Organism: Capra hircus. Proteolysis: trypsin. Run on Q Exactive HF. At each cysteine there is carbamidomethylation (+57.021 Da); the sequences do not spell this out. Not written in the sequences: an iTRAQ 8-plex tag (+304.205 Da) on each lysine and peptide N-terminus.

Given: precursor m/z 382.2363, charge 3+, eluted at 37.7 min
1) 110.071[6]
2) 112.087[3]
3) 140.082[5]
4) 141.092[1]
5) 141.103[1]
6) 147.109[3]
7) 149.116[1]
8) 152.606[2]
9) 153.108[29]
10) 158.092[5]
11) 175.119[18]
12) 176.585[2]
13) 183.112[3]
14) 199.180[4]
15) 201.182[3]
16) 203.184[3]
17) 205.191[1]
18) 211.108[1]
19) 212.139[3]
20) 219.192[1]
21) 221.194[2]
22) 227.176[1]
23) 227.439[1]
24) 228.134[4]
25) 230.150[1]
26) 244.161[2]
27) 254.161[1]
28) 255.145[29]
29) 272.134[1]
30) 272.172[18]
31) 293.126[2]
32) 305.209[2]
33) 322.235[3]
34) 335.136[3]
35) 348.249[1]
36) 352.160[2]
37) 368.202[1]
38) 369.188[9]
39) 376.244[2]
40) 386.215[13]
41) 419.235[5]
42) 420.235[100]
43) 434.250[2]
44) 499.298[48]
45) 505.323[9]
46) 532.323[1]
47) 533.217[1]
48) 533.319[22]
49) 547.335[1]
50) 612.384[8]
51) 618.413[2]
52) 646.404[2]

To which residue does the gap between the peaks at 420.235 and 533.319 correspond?
Peak-to-peak difference 113.084; matches leucine or isoleucine (L/I), residue mass 113.084.

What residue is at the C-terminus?
That is arginine (R).

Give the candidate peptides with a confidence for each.
DLILNPR
How sure: 0.99

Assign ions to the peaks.
112.09 imm. R-NH3
158.09 y1-NH3+
175.12 y1+
199.18 int LI-CO
227.18 int LI
228.13 int LN
254.16 y2-H2O+
255.15 y2-NH3+
272.17 y2+
368.20 y3-H2O+
369.19 y3-NH3+
386.22 y3+
420.24 b1+
499.30 y4+
505.32 a2+
533.32 b2+
612.38 y5+
618.41 a3+
646.40 b3+